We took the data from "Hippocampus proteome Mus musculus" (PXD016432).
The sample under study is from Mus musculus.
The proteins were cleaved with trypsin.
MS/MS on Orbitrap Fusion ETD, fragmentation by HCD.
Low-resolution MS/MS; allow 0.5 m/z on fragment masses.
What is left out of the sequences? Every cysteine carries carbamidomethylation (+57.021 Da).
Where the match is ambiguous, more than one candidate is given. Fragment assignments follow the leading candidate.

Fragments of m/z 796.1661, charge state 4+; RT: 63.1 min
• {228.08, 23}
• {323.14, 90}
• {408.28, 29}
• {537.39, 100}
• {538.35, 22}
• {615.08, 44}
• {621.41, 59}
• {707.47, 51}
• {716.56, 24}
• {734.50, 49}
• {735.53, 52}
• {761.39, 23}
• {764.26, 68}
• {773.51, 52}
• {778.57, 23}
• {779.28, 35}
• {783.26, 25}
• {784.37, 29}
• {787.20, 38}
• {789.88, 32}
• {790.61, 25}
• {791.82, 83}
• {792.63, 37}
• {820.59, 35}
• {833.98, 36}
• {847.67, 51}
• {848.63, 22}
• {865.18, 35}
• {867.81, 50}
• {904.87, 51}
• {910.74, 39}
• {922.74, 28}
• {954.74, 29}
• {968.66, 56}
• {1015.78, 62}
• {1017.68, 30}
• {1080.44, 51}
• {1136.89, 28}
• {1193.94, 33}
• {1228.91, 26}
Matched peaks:
621.41,y5
734.50,y6
847.67,y7
1017.68,y9
1228.91,y11
615.08,y11++
865.18,y15++
922.74,y16++
1015.78,y17++
1080.44,y18++
1136.89,y19++
1193.94,y20++
833.98,y21+++
867.81,y22+++
779.28,b20+++
716.56,y6-H2O
778.57,b7-H2O
968.66,b16-H2O++
910.74,y23+++ or b8
791.82,p-H2O++++
848.63,y7 M+1
Proposed sequence: QPNLETINLEWDHPEHPNGILIGYILR, 99%
Elemental formula: C145H221N39O42
Mass error: -0.1 ppm
Intensity explained: 52%
Cleavages seen: 13 of 26
Protein match: Neurofascin (Nfasc, Q810U3)